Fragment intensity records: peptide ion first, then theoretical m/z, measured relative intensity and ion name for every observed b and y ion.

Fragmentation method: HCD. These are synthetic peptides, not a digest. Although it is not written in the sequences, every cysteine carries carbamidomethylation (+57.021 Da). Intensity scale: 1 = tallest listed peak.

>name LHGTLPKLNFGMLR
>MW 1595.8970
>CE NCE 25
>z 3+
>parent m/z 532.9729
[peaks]
175.119: 0.02 y1, 251.150: 0.40 b2, 288.203: 0.01 y2, 308.172: 0.03 b3, 312.170: 0.01 y5++
374.229: 0.02 b7++, 409.219: 0.02 b4, 419.243: 0.01 y3, 425.734: 0.02 y7++, 430.771: 0.03 b8++
476.265: 0.09 y4, 487.793: 0.01 b9++, 489.781: 0.01 y8++, 522.303: 0.07 b5, 538.308: 0.24 y9++
561.327: 0.01 b10++, 589.838: 0.01 b11++, 594.850: 0.04 y10++, 619.356: 0.01 b6, 623.333: 0.09 y5
645.374: 0.04 y11++, 655.358: 0.01 b12++, 673.884: 1.00 y12++, 711.900: 0.01 b13++, 737.376: 0.12 y6
742.414: 0.03 y13++, 747.451: 0.02 b7, 850.460: 0.05 y7, 860.535: 0.01 b8, 978.555: 0.01 y8
1075.608: 0.03 y9
END

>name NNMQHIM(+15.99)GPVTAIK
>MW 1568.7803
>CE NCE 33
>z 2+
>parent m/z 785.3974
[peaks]
147.113: 0.73 y1, 229.093: 1.00 b2, 260.197: 0.50 y2, 331.234: 0.26 y3, 360.134: 0.41 b3
432.282: 0.44 y4, 471.700: 0.05 b8++, 488.192: 0.19 b4, 520.226: 0.05 b9++, 541.805: 0.21 y10++
569.760: 0.12 b10++, 605.834: 0.04 y11++, 620.284: 0.19 b11++, 625.251: 0.61 b5, 628.403: 0.09 y6
655.803: 0.08 b12++, 671.354: 0.18 y12++, 685.424: 0.40 y7, 728.376: 0.12 y13++, 738.335: 0.60 b6
832.460: 0.36 y8, 885.371: 0.32 b7, 942.392: 0.19 b8, 945.544: 0.31 y9, 1082.603: 0.33 y10
1138.513: 0.15 b10, 1210.661: 0.07 y11, 1239.561: 0.04 b11, 1310.598: 0.19 b12, 1341.702: 0.05 y12
1423.682: 0.08 b13
END

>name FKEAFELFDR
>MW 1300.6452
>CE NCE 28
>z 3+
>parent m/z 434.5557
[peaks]
175.119: 0.26 y1, 219.111: 0.07 y3++, 275.653: 0.32 y4++, 290.146: 0.27 y2, 437.214: 1.00 y3
476.250: 0.08 b4, 550.298: 0.81 y4, 577.796: 0.10 y9++, 623.319: 0.20 b5, 679.341: 0.15 y5
752.361: 0.30 b6
END

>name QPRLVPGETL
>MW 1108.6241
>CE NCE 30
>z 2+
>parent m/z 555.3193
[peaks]
132.102: 0.26 y1, 233.150: 0.76 y2, 297.690: 0.01 b5++, 346.216: 0.02 b6++, 362.192: 0.01 y3
374.727: 0.01 b7++, 382.220: 0.03 b3, 439.248: 0.15 b8++, 489.772: 0.16 b9++, 495.304: 0.07 b4
516.266: 0.65 y5, 594.372: 0.95 b5, 615.335: 0.01 y6, 691.425: 0.01 b6, 748.446: 0.16 b7
877.489: 1.00 b8, 884.520: 0.01 y8, 978.537: 0.18 b9, 981.573: 0.02 y9
END

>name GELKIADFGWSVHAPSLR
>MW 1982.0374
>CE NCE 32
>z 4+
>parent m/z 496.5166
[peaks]
175.119: 0.14 y1, 187.071: 0.31 b2, 236.648: 0.04 y4++, 271.171: 0.01 b5++, 272.166: 0.02 y5++
288.203: 0.02 y2, 300.155: 0.14 b3, 340.696: 0.75 y6++, 375.235: 0.05 y3, 390.230: 0.14 y7++
419.556: 0.02 y11+++, 428.250: 0.22 b4, 433.746: 0.62 y8++, 472.288: 1.00 y4, 519.272: 0.02 y14+++
526.785: 0.45 y9++, 541.334: 0.39 b5, 543.325: 0.87 y5, 555.296: 1.00 y10++, 561.970: 0.13 y15+++
599.665: 0.02 y16+++, 612.372: 0.09 b6, 628.830: 0.31 y11++, 680.384: 0.87 y6, 686.344: 0.16 y12++
721.862: 0.24 y13++, 727.398: 0.64 b7, 778.404: 0.30 y14++, 779.452: 0.16 y7, 866.484: 0.35 y8
931.488: 0.05 b9, 1052.564: 0.02 y9, 1109.585: 0.05 y10
END

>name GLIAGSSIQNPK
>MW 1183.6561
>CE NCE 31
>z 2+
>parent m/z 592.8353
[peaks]
147.113: 0.22 y1, 171.113: 0.23 b2, 244.166: 0.14 y2, 284.197: 0.56 b3, 355.234: 0.11 b4
358.208: 0.18 y3, 412.255: 0.03 b5, 451.241: 0.07 y9++, 486.267: 0.13 y4, 507.783: 0.06 y10++
599.351: 0.09 y5, 686.383: 0.19 y6, 773.415: 0.23 y7, 830.437: 0.99 y8, 901.474: 1.00 y9
1014.558: 0.09 y10
END

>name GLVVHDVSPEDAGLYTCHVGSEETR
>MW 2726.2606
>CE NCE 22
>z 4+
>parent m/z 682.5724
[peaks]
171.113: 0.09 b2, 270.181: 0.04 b3, 276.167: 0.05 y2, 404.222: 0.06 b8++, 452.748: 0.05 b9++
517.269: 0.09 b10++, 527.244: 0.08 y14+++, 537.735: 0.08 y9++, 565.586: 0.04 y15+++, 574.783: 0.22 b11++
588.259: 0.25 y10++, 610.301: 0.29 b12++, 638.812: 0.28 b13++, 640.951: 0.91 y17+++, 669.791: 0.91 y11++
669.962: 0.07 y18+++, 678.305: 0.14 y6, 695.354: 0.14 b14++, 720.404: 0.19 b7, 726.333: 0.26 y12++
754.844: 1.00 y13++, 776.886: 0.05 b15++, 777.374: 0.03 y7, 790.362: 0.26 y14++, 807.436: 0.59 b8
820.036: 0.03 y22+++, 847.876: 0.42 y15++, 853.059: 0.11 y23+++, 912.397: 0.10 y16++, 960.923: 0.17 y17++
1033.531: 0.06 b10, 1148.558: 0.07 b11, 1276.617: 0.08 b13
END

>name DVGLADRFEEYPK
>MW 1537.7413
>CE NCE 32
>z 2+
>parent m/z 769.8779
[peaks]
147.113: 0.18 y1, 215.103: 0.08 b2, 244.166: 1.00 y2, 272.124: 0.15 b3, 385.208: 0.03 b4
407.229: 0.16 y3, 502.246: 0.03 b9++, 536.271: 0.03 y4, 648.299: 0.05 b11++, 662.830: 0.08 y11++
712.364: 0.14 y12++, 727.373: 0.03 b7, 968.484: 0.04 y7, 1003.484: 0.08 b9, 1083.510: 0.04 y8
1132.527: 0.63 b10, 1154.548: 0.07 y9, 1295.590: 0.63 b11, 1324.653: 0.08 y11
END

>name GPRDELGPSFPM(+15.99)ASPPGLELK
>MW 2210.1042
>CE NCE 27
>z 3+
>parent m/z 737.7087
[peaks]
147.113: 0.04 y1, 155.081: 0.01 b2, 260.197: 0.05 y2, 377.229: 0.05 y7++, 389.239: 0.02 y3
426.210: 0.01 b4, 455.225: 0.03 b9++, 528.759: 0.06 b10++, 529.781: 0.01 y10++, 555.252: 0.03 b5
577.285: 0.02 b11++, 578.308: 1.00 y11++, 650.803: 0.02 b12++, 651.842: 0.06 y12++, 656.398: 0.04 y6
668.336: 0.07 b6, 686.322: 0.02 b13++, 725.358: 0.11 b7, 729.838: 0.04 b14++, 743.884: 0.01 y14++
753.451: 0.37 y7, 772.395: 0.01 y15++, 822.410: 0.01 b8, 840.483: 0.14 y8, 893.458: 0.05 y17++
909.442: 0.14 b9, 911.520: 0.15 y9, 1056.511: 0.60 b10, 1058.555: 0.09 y10, 1155.608: 0.26 y11
1458.668: 0.01 b14
END

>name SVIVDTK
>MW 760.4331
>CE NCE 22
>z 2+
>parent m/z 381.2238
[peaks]
147.113: 0.01 y1, 187.108: 0.30 b2, 248.160: 0.17 y2, 288.174: 0.06 y5++, 300.192: 0.04 b3
337.708: 0.01 y6++, 363.187: 0.08 y3, 399.260: 0.01 b4, 462.256: 0.19 y4, 514.287: 0.01 b5
575.340: 1.00 y5, 674.408: 0.01 y6
END

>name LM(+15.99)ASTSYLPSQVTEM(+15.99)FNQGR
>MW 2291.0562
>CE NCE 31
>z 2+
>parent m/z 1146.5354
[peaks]
175.119: 0.03 y1, 232.140: 0.06 y2, 261.127: 0.19 b2, 332.164: 0.14 b3, 360.199: 0.05 y3
419.196: 0.06 b4, 474.242: 0.07 y4, 520.244: 0.02 b5, 607.276: 0.04 b6, 621.310: 0.06 y5
705.328: 0.07 y12++, 768.346: 0.07 y6, 770.339: 0.07 b7, 883.423: 0.05 b8, 897.388: 0.05 y7
998.436: 0.13 y8, 1097.504: 0.07 y9, 1225.563: 0.02 y10, 1312.595: 0.05 y11, 1409.648: 1.00 y12
1522.732: 0.16 y13, 1524.725: 0.03 b14, 1685.795: 0.05 y14, 1772.827: 0.05 y15, 1873.875: 0.01 y16
END

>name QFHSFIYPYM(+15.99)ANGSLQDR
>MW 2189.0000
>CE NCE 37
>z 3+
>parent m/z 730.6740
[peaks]
175.119: 0.60 y1, 290.146: 0.12 y2, 324.150: 0.04 b5++, 380.692: 0.02 b6++, 413.193: 0.17 b3
418.204: 0.13 y3, 462.224: 0.02 b7++, 500.225: 0.13 b4, 510.751: 0.07 b8++, 531.289: 0.16 y4
618.321: 0.21 y5, 634.290: 0.03 y11++, 647.294: 0.32 b5, 675.342: 0.65 y6, 760.378: 0.51 b6
772.364: 0.16 y13++, 789.385: 0.65 y7, 860.422: 1.00 y8, 923.441: 0.57 b7, 1007.457: 0.21 y9
1170.521: 0.06 y10, 1183.557: 0.08 b9
END

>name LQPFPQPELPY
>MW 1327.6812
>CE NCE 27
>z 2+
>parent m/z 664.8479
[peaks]
182.081: 0.74 y1, 242.150: 0.13 b2, 279.134: 1.00 y2, 392.218: 0.07 y3, 486.271: 0.06 b4
618.313: 0.22 y5, 711.382: 0.12 b6, 843.425: 0.14 y7, 937.478: 0.08 b8, 1050.562: 0.24 b9
1087.546: 0.09 y9
END

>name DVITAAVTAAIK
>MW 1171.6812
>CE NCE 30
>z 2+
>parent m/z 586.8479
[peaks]
147.113: 0.05 y1, 215.103: 0.60 b2, 260.197: 0.03 y2, 328.187: 0.21 b3, 331.234: 0.04 y3
372.734: 0.01 y8++, 402.271: 0.06 y4, 423.258: 0.03 y9++, 429.234: 0.13 b4, 479.800: 0.09 y10++
500.271: 0.03 b5, 503.319: 0.13 y5, 571.309: 0.05 b6, 602.387: 0.20 y6, 670.377: 0.02 b7
673.424: 0.42 y7, 744.461: 0.57 y8, 771.425: 0.01 b8, 845.509: 1.00 y9, 913.499: 0.01 b10
958.593: 0.34 y10
END